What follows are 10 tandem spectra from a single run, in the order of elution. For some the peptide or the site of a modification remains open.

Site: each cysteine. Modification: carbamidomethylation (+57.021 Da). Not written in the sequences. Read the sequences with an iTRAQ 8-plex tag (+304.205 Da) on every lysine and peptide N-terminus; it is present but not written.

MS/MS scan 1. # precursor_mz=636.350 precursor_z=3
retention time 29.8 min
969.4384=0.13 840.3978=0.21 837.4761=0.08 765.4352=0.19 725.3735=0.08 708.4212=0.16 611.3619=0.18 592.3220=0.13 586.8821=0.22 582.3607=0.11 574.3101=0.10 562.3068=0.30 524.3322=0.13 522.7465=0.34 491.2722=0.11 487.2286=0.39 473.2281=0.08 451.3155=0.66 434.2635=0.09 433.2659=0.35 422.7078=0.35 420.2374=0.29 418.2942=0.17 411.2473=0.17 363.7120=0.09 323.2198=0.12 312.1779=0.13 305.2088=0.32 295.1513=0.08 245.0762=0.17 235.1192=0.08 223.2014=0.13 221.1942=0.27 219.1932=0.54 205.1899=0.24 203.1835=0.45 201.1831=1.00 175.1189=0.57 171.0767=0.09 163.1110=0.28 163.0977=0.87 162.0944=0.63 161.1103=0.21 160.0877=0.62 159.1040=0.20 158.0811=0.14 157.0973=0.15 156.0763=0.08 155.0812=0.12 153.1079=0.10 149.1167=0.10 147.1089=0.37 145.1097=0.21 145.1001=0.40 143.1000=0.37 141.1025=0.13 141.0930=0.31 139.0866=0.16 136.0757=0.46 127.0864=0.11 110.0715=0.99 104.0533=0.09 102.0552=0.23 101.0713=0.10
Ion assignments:
m/z 101.0713: immonium Q
m/z 102.0552: immonium E
m/z 110.0715: immonium H
m/z 305.2088: intact tag
m/z 420.2374: b1+
m/z 422.7078: b5++
m/z 451.3155: y1+
m/z 487.2286: b6++
m/z 491.2722: b2+
m/z 522.7465: b7++
m/z 574.3101: b3-H2O+
m/z 592.3220: b3+
Rank 1: DATHDEAVQALK isolated at M+1
Match confidence: moderate, 75%
Competing matches: DATHDEAVQ[Deamidated]ALK (very weak, 25%)
Either deamidation, or the instrument picked a heavier isotope.
Protein match: Beta-1-syntrophin (SNTB1, Q13884)
Measured neutral mass: 1906.028 Da (M+1 peak)

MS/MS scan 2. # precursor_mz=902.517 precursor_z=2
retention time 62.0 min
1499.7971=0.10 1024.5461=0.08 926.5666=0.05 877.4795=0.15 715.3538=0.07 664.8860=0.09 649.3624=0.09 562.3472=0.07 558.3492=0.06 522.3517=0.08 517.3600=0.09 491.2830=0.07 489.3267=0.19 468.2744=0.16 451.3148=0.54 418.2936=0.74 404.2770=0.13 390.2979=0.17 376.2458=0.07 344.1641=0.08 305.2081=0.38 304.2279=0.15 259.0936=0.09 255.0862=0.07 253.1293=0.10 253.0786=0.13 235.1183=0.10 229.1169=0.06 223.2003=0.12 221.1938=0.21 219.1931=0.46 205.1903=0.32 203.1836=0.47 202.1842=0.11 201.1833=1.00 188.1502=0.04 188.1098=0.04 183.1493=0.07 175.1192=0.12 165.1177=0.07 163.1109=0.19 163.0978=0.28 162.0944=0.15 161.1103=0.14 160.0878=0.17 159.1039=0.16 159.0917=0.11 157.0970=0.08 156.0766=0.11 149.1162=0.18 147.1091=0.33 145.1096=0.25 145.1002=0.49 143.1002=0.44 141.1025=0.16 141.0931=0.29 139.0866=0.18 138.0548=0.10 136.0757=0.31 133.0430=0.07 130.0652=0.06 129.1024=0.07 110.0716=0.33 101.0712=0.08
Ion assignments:
m/z 101.0712: immonium Q
m/z 133.0430: immonium C(cam)
m/z 390.2979: a1+
m/z 418.2936: b1+
m/z 451.3148: y1+
m/z 489.3267: b2+
m/z 562.3472: y2-NH3+
m/z 649.3624: b3+
m/z 877.4795: b5+
m/z 926.5666: y5+
m/z 1024.5461: b6+
Rank 1: IACLDFSLQK isolated at M+1
Match confidence: very strong, 99%
Competing matches: none
Modifications: only the fixed ones
Backbone bonds with an ion: 6 of 9
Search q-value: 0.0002
Protein match: T-complex protein 1 subunit alpha (TCP1, P17987)
Measured neutral mass: 1803.019 Da (M+1 peak)

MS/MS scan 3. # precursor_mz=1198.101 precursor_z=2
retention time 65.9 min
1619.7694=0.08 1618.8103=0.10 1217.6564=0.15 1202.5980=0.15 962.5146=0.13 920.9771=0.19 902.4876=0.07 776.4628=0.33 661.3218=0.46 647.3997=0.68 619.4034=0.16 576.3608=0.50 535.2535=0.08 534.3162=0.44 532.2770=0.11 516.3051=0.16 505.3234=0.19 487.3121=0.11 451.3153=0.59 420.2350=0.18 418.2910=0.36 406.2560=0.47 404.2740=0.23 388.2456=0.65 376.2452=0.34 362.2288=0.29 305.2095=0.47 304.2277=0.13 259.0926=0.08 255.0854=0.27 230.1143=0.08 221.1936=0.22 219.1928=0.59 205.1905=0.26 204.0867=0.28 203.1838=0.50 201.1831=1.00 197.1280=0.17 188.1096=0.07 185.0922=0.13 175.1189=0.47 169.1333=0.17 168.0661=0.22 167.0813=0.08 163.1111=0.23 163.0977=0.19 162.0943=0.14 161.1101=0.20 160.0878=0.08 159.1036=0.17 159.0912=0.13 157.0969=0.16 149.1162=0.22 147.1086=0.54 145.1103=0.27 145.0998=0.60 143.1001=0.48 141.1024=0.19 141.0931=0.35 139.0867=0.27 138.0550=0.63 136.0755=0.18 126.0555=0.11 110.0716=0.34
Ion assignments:
m/z 159.0912: immonium W
m/z 175.1189: y1+
m/z 305.2095: intact tag
m/z 406.2560: b1+
m/z 516.3051: b2-H2O+
m/z 532.2770: y4+
m/z 534.3162: b2+
m/z 619.4034: a3+
m/z 647.3997: b3+
m/z 661.3218: y5+
m/z 962.5146: b5+
m/z 1202.5980: y10+
Rank 1: TQLEWTEAILEDEQTQR isolated at M+1
Match confidence: very strong, 99%
Competing matches: none
Modifications: only the fixed ones
Backbone bonds with an ion: 8 of 16
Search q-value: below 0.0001
Protein match: Ribosome-binding protein 1 (RRBP1, Q9P2E9)
Measured neutral mass: 2394.187 Da (M+1 peak)

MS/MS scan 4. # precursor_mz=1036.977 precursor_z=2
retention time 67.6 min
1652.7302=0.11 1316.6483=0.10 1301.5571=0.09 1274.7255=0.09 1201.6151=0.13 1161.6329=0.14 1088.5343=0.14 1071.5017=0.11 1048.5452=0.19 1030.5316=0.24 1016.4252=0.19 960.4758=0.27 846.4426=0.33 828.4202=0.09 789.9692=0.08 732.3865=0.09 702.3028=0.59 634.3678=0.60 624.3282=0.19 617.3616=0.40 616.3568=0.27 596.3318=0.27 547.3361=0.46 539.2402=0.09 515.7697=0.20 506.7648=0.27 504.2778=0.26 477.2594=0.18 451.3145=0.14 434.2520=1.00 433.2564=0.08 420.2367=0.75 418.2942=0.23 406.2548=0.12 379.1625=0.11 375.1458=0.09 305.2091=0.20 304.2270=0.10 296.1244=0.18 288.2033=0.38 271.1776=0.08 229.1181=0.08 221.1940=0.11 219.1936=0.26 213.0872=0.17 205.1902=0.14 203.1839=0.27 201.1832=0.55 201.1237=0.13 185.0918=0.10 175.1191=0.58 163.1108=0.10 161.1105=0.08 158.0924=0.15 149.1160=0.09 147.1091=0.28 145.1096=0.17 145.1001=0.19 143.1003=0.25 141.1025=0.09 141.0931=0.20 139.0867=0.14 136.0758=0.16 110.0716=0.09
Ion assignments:
m/z 136.0758: immonium Y
m/z 158.0924: y1-NH3+
m/z 175.1191: y1+
m/z 375.1458: y3-NH3+
m/z 420.2367: b1+
m/z 477.2594: b2+
m/z 539.2402: y4+
m/z 596.3318: a3+
m/z 624.3282: b3+
m/z 702.3028: y5+
m/z 828.4202: b5+
m/z 1016.4252: y8+
m/z 1301.5571: y11+
m/z 1652.7302: y14+
Rank 1: DGFFGLDQADYFGCR isolated at M+1
Match confidence: very strong, 99%
Competing matches: none
Modifications: only the fixed ones
Backbone bonds with an ion: 9 of 14
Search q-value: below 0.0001
Protein match: Laminin subunit alpha-5 (LAMA5, O15230)
Measured neutral mass: 2071.939 Da (M+1 peak)

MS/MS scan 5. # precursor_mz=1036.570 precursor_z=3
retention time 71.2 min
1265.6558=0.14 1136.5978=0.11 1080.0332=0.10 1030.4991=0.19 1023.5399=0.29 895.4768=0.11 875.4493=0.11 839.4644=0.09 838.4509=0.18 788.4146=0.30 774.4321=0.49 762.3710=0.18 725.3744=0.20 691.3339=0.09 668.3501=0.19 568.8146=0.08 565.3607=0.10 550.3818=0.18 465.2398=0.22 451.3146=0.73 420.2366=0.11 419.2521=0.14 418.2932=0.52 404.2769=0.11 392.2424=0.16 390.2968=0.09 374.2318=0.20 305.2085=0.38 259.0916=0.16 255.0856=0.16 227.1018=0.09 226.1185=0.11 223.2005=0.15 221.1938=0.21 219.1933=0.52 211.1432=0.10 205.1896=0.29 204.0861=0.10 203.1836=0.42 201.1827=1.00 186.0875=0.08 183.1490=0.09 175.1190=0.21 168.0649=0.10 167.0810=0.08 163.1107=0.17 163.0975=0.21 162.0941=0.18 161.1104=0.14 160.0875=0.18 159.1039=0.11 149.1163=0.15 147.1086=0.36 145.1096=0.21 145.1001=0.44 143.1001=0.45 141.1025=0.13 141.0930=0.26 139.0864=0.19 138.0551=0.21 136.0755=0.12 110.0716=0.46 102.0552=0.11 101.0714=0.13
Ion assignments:
m/z 101.0714: immonium Q
m/z 102.0552: immonium E
m/z 110.0716: immonium H
m/z 305.2085: intact tag
m/z 392.2424: b1+
m/z 451.3146: y1+
m/z 550.3818: y2+
m/z 668.3501: b3+
m/z 725.3744: b4+
m/z 838.4509: b5+
m/z 895.4768: b6+
m/z 1023.5399: b7+
m/z 1265.6558: b9+
Rank 1: SFEGLGQLEVLTLDHNQLQEVK isolated at M+2
Match confidence: moderate, 75%
Competing matches: SFEGLGQLEVLTLDHN[Deamidated]QLQEVK isolated at M+1 (very weak, 10%)
Either deamidation, or the instrument picked a heavier isotope.
Protein match: Insulin-like growth factor-binding protein complex acid labile subunit (IGFALS, P35858)
Measured neutral mass: 3106.688 Da (M+2 peak)

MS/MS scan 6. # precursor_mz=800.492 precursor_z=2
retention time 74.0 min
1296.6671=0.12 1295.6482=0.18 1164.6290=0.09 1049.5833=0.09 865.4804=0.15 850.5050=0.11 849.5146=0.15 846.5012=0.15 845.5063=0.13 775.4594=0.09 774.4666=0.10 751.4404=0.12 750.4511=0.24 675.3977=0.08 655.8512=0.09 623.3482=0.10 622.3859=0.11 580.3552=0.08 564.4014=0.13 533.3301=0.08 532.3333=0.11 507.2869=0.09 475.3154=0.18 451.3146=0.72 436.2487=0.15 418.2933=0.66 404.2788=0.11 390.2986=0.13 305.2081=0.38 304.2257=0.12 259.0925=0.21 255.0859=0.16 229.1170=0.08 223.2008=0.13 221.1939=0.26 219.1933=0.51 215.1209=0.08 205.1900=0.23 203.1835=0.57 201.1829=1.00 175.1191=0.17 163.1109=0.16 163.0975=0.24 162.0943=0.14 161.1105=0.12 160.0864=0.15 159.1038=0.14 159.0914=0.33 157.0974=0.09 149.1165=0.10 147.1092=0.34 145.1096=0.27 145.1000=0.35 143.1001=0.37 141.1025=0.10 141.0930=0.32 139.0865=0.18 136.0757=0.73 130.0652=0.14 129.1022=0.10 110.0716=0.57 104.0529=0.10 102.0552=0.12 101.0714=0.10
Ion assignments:
m/z 101.0714: immonium Q
m/z 159.0914: immonium W
m/z 390.2986: a1+
m/z 418.2933: b1+
m/z 451.3146: y1+
m/z 475.3154: b2+
m/z 564.4014: y2+
m/z 622.3859: b3+
m/z 750.4511: b4+
m/z 849.5146: b5+
Rank 1: LGFQVWLK isolated at M+1
Match confidence: strong, 90%
Competing matches: none
Modifications: only the fixed ones
Backbone bonds with an ion: 7 of 7
Protein match: Transgelin (TAGLN, Q01995)
Measured neutral mass: 1598.969 Da (M+1 peak)

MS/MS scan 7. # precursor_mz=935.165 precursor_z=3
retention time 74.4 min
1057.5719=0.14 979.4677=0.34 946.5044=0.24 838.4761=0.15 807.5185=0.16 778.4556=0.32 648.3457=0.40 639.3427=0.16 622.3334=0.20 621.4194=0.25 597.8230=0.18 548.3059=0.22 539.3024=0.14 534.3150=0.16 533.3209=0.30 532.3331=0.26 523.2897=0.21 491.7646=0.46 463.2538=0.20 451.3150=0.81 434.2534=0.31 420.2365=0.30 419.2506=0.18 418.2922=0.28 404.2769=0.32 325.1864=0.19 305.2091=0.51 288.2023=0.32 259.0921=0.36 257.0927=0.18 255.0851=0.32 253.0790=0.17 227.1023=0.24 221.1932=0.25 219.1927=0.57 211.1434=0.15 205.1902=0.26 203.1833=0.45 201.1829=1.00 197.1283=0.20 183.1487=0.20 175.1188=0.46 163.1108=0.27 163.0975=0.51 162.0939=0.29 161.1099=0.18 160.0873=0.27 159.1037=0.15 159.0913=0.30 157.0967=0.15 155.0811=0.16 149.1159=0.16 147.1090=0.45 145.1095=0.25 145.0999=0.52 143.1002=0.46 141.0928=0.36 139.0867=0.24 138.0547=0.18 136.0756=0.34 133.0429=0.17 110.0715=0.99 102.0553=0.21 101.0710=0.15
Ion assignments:
m/z 101.0710: immonium Q
m/z 102.0553: immonium E
m/z 110.0715: immonium H
m/z 305.2091: intact tag
m/z 419.2506: b1+
m/z 451.3150: y1+
m/z 532.3331: b2+
m/z 597.8230: b8++
m/z 639.3427: b9-H2O++
m/z 648.3457: b9++
m/z 778.4556: y4+
m/z 1057.5719: b7+
Rank 1: NLPEDAIHTMIENLQPETK isolated at M+2
Match confidence: very weak, 20%
Competing matches: NLPEDAIHTMIEN[Deamidated]LQPETK isolated at M+1 (very weak, 15%); NLPEDAIHTMIENLQ[Deamidated]PETK isolated at M+1 (very weak, 5%)
Either deamidation, or the instrument picked a heavier isotope.
Measured neutral mass: 2802.473 Da (M+2 peak)

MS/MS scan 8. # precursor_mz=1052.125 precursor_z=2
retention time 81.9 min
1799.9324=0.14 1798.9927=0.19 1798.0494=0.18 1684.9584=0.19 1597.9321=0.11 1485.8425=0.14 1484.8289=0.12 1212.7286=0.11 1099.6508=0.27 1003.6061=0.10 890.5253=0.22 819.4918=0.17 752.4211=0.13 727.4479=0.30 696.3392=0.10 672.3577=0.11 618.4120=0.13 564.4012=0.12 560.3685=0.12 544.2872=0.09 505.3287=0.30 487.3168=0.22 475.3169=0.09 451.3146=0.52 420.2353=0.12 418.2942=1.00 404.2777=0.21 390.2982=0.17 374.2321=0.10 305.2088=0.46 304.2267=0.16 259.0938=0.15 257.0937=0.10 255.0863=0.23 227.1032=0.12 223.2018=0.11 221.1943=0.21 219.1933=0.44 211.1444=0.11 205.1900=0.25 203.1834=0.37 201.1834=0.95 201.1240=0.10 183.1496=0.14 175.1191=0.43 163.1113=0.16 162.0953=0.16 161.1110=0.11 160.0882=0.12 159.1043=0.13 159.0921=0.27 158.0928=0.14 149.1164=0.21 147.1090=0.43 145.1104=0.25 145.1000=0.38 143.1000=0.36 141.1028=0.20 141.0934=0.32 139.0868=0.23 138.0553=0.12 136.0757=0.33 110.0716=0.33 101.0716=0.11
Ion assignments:
m/z 101.0716: immonium Q
m/z 158.0928: y1-NH3+
m/z 175.1191: y1+
m/z 390.2982: a1+
m/z 418.2942: b1+
m/z 487.3168: b2-H2O+
m/z 505.3287: b2+
m/z 618.4120: b3+
m/z 727.4479: y6+
m/z 819.4918: b5+
m/z 890.5253: b6+
m/z 1003.6061: b7+
m/z 1099.6508: y10+
m/z 1212.7286: y11+
m/z 1484.8289: y14+
m/z 1485.8425: y14+ isotope
m/z 1597.9321: y15+
m/z 1684.9584: y16+
m/z 1798.0494: b15-NH3+
Rank 1: LSLSNAISTALPLTQLR isolated at M+1
Match confidence: very strong, 99%
Competing matches: none
Modifications: only the fixed ones
Backbone bonds with an ion: 8 of 16
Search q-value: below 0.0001
Protein match: Cytoplasmic dynein 1 heavy chain 1 (DYNC1H1, Q14204)
Measured neutral mass: 2102.235 Da (M+1 peak)

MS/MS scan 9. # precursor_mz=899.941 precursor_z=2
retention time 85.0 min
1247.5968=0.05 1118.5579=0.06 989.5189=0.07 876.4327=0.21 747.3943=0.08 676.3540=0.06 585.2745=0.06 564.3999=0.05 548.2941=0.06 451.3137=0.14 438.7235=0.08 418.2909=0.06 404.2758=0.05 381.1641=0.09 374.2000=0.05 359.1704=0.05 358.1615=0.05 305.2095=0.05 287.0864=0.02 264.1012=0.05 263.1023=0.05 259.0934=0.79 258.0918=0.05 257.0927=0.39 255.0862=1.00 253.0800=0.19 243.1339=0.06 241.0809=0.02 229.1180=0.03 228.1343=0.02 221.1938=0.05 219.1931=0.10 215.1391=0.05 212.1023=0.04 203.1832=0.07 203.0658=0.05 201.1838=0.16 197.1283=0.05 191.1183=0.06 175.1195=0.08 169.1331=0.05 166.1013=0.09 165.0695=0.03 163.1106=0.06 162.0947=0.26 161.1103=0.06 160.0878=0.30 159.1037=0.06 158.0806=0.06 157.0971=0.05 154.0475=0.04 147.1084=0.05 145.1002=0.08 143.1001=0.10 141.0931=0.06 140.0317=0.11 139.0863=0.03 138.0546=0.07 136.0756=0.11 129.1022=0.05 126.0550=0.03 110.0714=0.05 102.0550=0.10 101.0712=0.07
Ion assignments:
m/z 101.0712: immonium Q
m/z 102.0550: immonium E
m/z 203.0658: y2-H2O+
m/z 305.2095: intact tag
m/z 548.2941: b3+
m/z 676.3540: b4+
m/z 747.3943: b5+
m/z 876.4327: b6+
m/z 989.5189: b7+
m/z 1118.5579: b8+
m/z 1247.5968: b9+
Rank 1: GADQAELEEIAFDS
Match confidence: moderate, 80%
Competing matches: none
Measured neutral mass: 1797.867 Da

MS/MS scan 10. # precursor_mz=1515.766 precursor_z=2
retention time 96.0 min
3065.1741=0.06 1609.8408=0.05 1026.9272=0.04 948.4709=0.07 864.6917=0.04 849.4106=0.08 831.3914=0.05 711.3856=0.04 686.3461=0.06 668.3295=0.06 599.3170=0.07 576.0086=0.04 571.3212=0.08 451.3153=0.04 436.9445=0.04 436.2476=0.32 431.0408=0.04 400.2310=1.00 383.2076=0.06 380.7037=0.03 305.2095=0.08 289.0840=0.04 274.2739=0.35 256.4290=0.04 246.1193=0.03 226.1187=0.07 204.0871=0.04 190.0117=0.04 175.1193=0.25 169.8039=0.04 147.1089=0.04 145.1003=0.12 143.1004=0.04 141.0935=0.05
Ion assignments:
m/z 175.1193: y1+
m/z 226.1187: PQ internal
m/z 383.2076: y3-NH3+
m/z 400.2310: y3+
m/z 436.2476: b1+
m/z 571.3212: a2+
m/z 599.3170: b2+
m/z 668.3295: b3-H2O+
m/z 686.3461: b3+
m/z 711.3856: y6+
m/z 831.3914: b4-H2O+
m/z 849.4106: b4+
m/z 948.4709: b5+
m/z 1609.8408: y14+
Rank 1: MYSYVTEELPQLIN[Deamidated]ANFPVDPQR isolated at M+1
Match confidence: weak, 40%
Competing matches: MYSYVTEELPQLINAN[Deamidated]FPVDPQR isolated at M+1 (very weak, 30%); MYSYVTEELPQ[Deamidated]LINANFPVDPQR isolated at M+1 (very weak, 20%)
Protein match: S-formylglutathione hydrolase (ESD, P10768)
Measured neutral mass: 3029.517 Da (M+1 peak)

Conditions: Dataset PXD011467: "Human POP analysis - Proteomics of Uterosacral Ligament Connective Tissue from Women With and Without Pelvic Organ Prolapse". Sampled organism(s): Homo sapiens. The study looks for proteins that differ in uterosacral ligament connective tissue between women with pelvic organ prolapse and control women. Tissue from four prolapse patients and four controls was labelled with iTRAQ, and the labelled samples were pooled and analysed together; candidates were checked by western blot. Conditions of this sample: material: uterosacral ligament connective tissue. Digestion of the proteins employed trypsin. Acquired on Q Exactive.